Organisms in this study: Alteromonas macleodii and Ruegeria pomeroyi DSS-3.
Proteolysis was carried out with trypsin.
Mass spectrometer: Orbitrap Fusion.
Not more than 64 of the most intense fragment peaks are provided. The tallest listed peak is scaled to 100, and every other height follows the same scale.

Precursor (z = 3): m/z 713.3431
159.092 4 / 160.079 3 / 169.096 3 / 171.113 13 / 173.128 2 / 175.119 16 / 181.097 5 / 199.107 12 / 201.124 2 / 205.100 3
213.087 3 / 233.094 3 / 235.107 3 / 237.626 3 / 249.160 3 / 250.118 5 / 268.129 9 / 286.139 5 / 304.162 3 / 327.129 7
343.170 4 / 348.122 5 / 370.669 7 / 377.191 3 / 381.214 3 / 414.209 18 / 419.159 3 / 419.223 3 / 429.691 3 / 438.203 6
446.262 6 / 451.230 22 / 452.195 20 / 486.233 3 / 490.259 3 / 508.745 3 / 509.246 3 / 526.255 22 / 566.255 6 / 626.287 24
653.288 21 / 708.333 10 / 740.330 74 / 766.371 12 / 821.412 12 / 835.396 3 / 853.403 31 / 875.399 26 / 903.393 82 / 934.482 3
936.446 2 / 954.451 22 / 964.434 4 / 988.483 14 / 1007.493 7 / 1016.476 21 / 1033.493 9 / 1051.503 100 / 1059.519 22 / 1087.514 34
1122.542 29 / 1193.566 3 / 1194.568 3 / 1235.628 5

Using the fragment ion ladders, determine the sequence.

Neutral precursor mass: 2137.007 Da, from m/z 713.3431 at charge 3+.

For the y series, read from the C-terminus and start from water plus a proton (19.018):
y1 175.119: +156.101 = R
y2 304.162: +129.043 = E
y3 451.230: +147.068 = F
y4 566.255: +115.025 = D
y5 653.288: +87.033 = S
y6 766.371: +113.083 = L/I
y7 853.403: +87.032 = S
y8 954.451: +101.048 = T
y9 1051.503: +97.052 = P
y10 1122.542: +71.039 = A
y11 1235.628: +113.086 = L/I
From the final y ion to the full peptide (MH+): 902.39 = a gap, left open

b series (read from the N-terminus; start 1.007, a proton):
b ion 343.170: +342.163 = a gap (could be R + W, in either order)
b ion 414.209: +71.039 = A
b ion 626.287: +212.078 = a gap (could be D + P, in either order)
b ion 740.330: +114.043 = N
b ion 903.393: +163.063 = Y
b ion 1016.476: +113.083 = L/I
b ion 1087.514: +71.038 = A

Reading, N- to C-terminus: (342.163 Da)A(212.078 Da)NYLAPTSLSDFER (unresolved stretches are given as masses). L stands for leucine or isoleucine, which have the same mass.

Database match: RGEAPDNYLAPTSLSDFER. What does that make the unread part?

342.163 = RGE (calculated 342.165)
212.078 = PD (calculated 212.080)
Peptide mass: 2137.008 Da (calculated).

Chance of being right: 0.99
Fragment ions: 169.096 (int. AP) | 171.113 (int. PT-CO) | 173.128 (int. SL-CO) | 175.119 (y1) | 181.097 (int. PT-H2O) | 199.107 (int. PT) | 201.124 (int. SL) | 213.087 (int. PD) | 268.129 (int. PTS-H2O) | 286.139 (int. PTS) | 304.162 (y2) | 327.129 (int. PDN) | 343.170 (b3) | 370.669 (b7++) | 414.209 (b4) | 451.230 (y3) | 508.745 (b9++) | 509.246 (b9++ M+1) | 526.255 (y9++) | 566.255 (y4) | 626.287 (b6) | 653.288 (y5) | 740.330 (b7) | 766.371 (y6) | 835.396 (y7-H2O) | 853.403 (y7) | 875.399 (a8) | 903.393 (b8) | 936.446 (y8-H2O) | 954.451 (y8) | 988.483 (a9) | 1016.476 (b9) | 1033.493 (y9-H2O) | 1051.503 (y9) | 1059.519 (a10) | 1087.514 (b10) | 1122.542 (y10) | 1235.628 (y11)